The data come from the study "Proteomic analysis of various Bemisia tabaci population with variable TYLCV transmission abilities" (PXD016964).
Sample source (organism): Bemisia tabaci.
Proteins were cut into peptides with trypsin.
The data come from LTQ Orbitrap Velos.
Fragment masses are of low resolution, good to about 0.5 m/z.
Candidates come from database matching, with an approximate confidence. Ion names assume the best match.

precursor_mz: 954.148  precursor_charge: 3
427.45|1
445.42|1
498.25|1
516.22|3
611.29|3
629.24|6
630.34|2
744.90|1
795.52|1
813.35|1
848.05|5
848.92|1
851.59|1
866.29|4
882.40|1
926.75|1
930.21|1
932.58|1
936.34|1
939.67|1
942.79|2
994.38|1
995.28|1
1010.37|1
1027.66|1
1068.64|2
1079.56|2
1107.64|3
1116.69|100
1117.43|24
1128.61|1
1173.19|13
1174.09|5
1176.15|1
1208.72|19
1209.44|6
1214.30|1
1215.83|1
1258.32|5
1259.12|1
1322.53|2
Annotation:
* 1116.69 = y20^2
* 1173.19 = y21^2 +I
* 1208.72 = y22^2 +A
* 1258.32 = y23^2 +V
* 516.22 = b5
* 629.24 = b6 +I
* 1107.64 = y20-18^2
* 611.29 = b6-18
* 630.34 = b6 13C
Ranking:
- TDEVAIPFSVTIDFDSLNTPHTATLR: probable, 90%
PTMs: none
Elemental formula: C127H198N32O43
Calculated mass: 2859.4291 Da
Bond coverage: 4 of 25
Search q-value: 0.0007
Source protein: Glycine--tRNA ligase (BEMITA_LOCUS8163, A0A9P0A996)
Location: 690-715
Measured neutral mass: 2859.422 Da
Order not shown by the fragments: T1-E3, P7-R26